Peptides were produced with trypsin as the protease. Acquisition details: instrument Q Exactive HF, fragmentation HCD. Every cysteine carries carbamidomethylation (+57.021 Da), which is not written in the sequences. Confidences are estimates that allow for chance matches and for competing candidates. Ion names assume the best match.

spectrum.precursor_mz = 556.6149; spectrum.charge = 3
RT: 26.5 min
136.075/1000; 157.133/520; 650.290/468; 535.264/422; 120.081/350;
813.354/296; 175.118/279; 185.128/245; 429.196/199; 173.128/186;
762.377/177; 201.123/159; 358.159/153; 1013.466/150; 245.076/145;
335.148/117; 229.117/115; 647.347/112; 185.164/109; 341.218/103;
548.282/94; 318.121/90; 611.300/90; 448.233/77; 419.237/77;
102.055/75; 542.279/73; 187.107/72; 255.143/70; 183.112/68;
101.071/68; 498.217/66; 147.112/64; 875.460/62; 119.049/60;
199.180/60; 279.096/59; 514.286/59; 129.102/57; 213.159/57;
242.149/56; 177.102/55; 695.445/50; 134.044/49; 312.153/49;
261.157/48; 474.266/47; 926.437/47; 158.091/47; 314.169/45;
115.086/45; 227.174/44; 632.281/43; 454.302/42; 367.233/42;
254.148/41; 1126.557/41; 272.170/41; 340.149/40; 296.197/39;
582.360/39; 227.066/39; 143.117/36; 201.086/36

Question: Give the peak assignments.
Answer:
175.118,y1
335.148,y2
448.233,y3
535.264,y4
650.290,y5
813.354,y6
926.437,y7
1013.466,y8
1126.557,y9
185.128,b2
314.169,b3
429.196,b4
542.279,b5
158.091,y1-NH3
318.121,y2-NH3
632.281,y5-H2O
157.133,a2
514.286,a5
173.128,internal IS-CO
183.112,internal IS-H2O
199.180,internal II-CO
201.123,internal IS
227.066,internal ED-H2O
227.174,internal II
229.117,internal DI
245.076,internal ED
279.096,internal YD
340.149,internal IED-H2O
358.159,internal IED
102.055,immonium E
136.075,immonium Y

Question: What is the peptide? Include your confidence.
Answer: AIEDIISLYDSICR [0.99]

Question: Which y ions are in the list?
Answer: y1, y2, y3, y4, y5, y6, y7, y8 and y9.